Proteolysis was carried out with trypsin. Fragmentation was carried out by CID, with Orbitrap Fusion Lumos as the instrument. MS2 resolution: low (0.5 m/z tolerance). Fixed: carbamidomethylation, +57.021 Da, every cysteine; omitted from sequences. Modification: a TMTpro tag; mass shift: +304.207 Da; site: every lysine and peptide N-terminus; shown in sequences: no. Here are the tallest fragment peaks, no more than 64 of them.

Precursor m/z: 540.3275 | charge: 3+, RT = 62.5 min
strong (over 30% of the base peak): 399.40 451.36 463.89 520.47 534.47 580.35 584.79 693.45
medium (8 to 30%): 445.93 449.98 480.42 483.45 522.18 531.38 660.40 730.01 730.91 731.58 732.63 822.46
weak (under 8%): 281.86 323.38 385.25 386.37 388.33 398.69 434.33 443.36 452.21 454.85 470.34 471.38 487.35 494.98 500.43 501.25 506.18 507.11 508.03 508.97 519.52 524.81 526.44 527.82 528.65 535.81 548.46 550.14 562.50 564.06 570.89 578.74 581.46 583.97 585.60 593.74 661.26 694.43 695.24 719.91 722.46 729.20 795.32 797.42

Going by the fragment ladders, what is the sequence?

The neutral mass calculated from the precursor m/z 540.3275 and charge 3+ is 1617.961 Da.

y ladder, starting at 19.018 for water plus a proton, read from the C-terminus:
y1 451.36: +432.34 = K(+304.21)
y2 580.35: +128.99 = E
y3 693.45: +113.10 = L/I
y4 822.46: +129.01 = E
Spacing between the final y ion and MH+: 796.51 = unidentified residues

b ladder (N-terminus first), start = proton (1.007):
b? 660.40: +659.39 = unidentified residues
b? 797.42: +137.02 = H

Result: <659.39>HELEK, incomplete where a mass is shown. Each L may be isoleucine.

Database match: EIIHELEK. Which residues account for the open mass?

659.39 Da is (tmtpro)-EII, whose residues add up to 659.418.
The whole peptide comes to 1617.959 Da, against 1617.961 measured.

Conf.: 98%
What each peak is:
b(4)^2	399.40
y(1)	451.36
y(1) isotope	452.21
b(5)^2	463.89
y(5)^2	480.42
b(6)^2	520.47
prec-H2O^3	534.47
y(2)	580.35
y(2) isotope	581.46
b(7)^2	584.79
b(3)	660.40
b(3) isotope	661.26
y(3)	693.45
y(3) isotope	694.43
b(4)	797.42
y(4)	822.46